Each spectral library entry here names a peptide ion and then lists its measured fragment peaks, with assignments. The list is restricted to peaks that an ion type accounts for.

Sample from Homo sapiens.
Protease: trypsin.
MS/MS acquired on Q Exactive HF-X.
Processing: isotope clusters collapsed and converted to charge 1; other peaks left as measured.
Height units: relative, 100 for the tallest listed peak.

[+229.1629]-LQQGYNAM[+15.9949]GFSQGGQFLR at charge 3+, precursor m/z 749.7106
101.071 | 16 <immonium Q>
120.081 | 68 <immonium F>
136.076 | 95 <immonium Y>
158.093 | 14 <y1-NH3>
175.119 | 56 <y1>
186.088 | 16 <internal QG>
205.065 | 12 <internal M[+15.9949]G>
230.171 | 84 <whole tag>
243.109 | 14 <internal QGG>
278.114 | 12 <internal YN>
288.204 | 12 <y2>
315.260 | 14 <a1>
343.255 | 30 <b1>
435.273 | 11 <y3>
471.314 | 68 <b2>
571.377 | 11 <a3>
599.373 | 45 <b3>
639.368 | 13 <b4-NH3>
656.395 | 100 <b4>
677.375 | 50 <y6>
788.406 | 10 <y7-NH3>
791.464 | 24 <a5>
805.434 | 20 <y7>
819.459 | 36 <b5>
892.466 | 56 <y8>
933.501 | 50 <b6>
1004.539 | 77 <b7>
1039.534 | 10 <y9>
1096.557 | 39 <y10>
1179.594 | 11 <y11-CH4SO>
How sure: 99%

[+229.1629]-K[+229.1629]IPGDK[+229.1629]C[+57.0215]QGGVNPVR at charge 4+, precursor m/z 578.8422
175.119 | 72 <y1>
230.171 | 98 <whole tag>
354.214 | 15 <y3-NH3>
371.241 | 14 <y3>
559.435 | 53 <a1>
587.430 | 86 <b1>
672.519 | 77 <a2>
698.397 | 15 <y7>
700.514 | 44 <b2>
969.616 | 43 <b5>
1343.745 | 42 <y10>
1612.848 | 79 <y13>
1614.965 | 11 <b8>
1671.990 | 13 <b9>
1828.077 | 32 <b11>
1942.120 | 100 <b12>
How sure: 99%

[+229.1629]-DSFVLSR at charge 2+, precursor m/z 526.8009
120.081 | 27 <immonium F>
158.093 | 9 <y1-NH3>
175.119 | 34 <y1>
230.171 | 100 <whole tag>
245.125 | 6 <y2-NH3>
345.198 | 6 <b1>
432.230 | 7 <b2>
579.299 | 23 <b3>
678.368 | 22 <b4>
708.406 | 14 <y6>
1052.597 | 44 <prec>
How sure: 98%

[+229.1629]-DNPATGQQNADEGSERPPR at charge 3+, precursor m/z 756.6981
101.071 | 13 <immonium Q>
112.087 | 11 <immonium R-NH3>
175.119 | 25 <y1>
186.088 | 10 <internal GQ>
230.171 | 27 <whole tag>
345.198 | 34 <b1>
352.199 | 10 <y3-NH3>
369.225 | 63 <y3>
431.246 | 13 <a2>
459.241 | 64 <b2>
508.300 | 12 <y4-NH3>
525.327 | 39 <y4>
556.294 | 17 <b3>
599.337 | 11 <a4>
627.331 | 45 <b4>
700.384 | 7 <a5>
728.379 | 37 <b5>
781.397 | 18 <y7-NH3>
785.402 | 14 <b6>
798.424 | 31 <y7>
885.462 | 7 <a7>
909.454 | 14 <y8-H2O>
910.443 | 11 <y8-NH3>
913.460 | 20 <b7>
927.466 | 100 <y8>
1025.467 | 13 <y9-NH3>
1096.506 | 8 <y10-NH3>
1341.620 | 10 <b11>
1540.720 | 8 <y14>
1809.851 | 32 <y17>
1899.866 | 13 <b16>
1923.896 | 32 <y18>
How sure: 99%

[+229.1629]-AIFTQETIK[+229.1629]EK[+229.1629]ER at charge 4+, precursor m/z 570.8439
101.071 | 8 <immonium Q>
102.055 | 7 <immonium E>
120.081 | 22 <immonium F>
175.120 | 30 <y1>
230.171 | 58 <whole tag>
273.213 | 6 <a1>
301.208 | 16 <b1>
414.293 | 24 <b2>
561.362 | 15 <b3>
644.400 | 6 <b4-H2O>
661.424 | 6 <y3>
1361.856 | 13 <y7>
1490.899 | 9 <b9>
1867.074 | 11 <y11>
2280.356 | 100 <prec>
How sure: 99%